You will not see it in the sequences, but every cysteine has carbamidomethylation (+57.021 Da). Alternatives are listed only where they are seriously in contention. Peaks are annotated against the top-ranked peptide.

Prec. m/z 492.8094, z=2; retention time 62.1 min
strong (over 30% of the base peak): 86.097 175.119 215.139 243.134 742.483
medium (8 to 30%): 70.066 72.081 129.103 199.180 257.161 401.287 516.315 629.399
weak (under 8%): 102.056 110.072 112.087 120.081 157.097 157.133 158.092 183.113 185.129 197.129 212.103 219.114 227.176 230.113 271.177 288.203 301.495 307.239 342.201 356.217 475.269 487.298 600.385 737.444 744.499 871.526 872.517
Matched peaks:
m/z 175.12: y1 +R
m/z 288.20: y2 +I
m/z 401.29: y3 +L
m/z 516.32: y4 +D
m/z 629.40: y5 +I
m/z 742.48: y6 +I
m/z 871.53: y7 +E
m/z 243.13: b2 +LE
m/z 356.22: b3 +I
m/z 158.09: y1-17
m/z 271.18: y2-17
m/z 215.14: a2
m/z 199.18: II-28 internal
m/z 227.18: II internal
m/z 342.20: IID internal
m/z 86.10: L/I immonium
m/z 102.06: E immonium
m/z 112.09: R-17 immonium
Suggested sequence: LEIIDLIR (very strong, 99%)
Mods: none
Calculated monoisotopic mass: 983.6015 Da
Mass error: +2.8 ppm
Cleavages seen: 7 of 7
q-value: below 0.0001
Protein: Cyclic dehypoxanthine futalosine synthase (mqnC, A0ABY6I9P9)
Protein positions: 337-344
Organism: Streptomyces peucetius
Neutral mass: 983.604 Da
Residues the ladder does not order: none

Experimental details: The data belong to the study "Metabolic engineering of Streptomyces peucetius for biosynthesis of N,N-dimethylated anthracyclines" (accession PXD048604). Biological source: Streptomyces peucetius subsp. caesius. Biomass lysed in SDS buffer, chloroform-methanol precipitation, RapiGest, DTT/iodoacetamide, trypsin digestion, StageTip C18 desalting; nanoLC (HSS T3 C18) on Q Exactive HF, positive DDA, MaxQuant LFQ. Enzymatic digestion was performed using trypsin. Acquired on Q Exactive HF with HCD.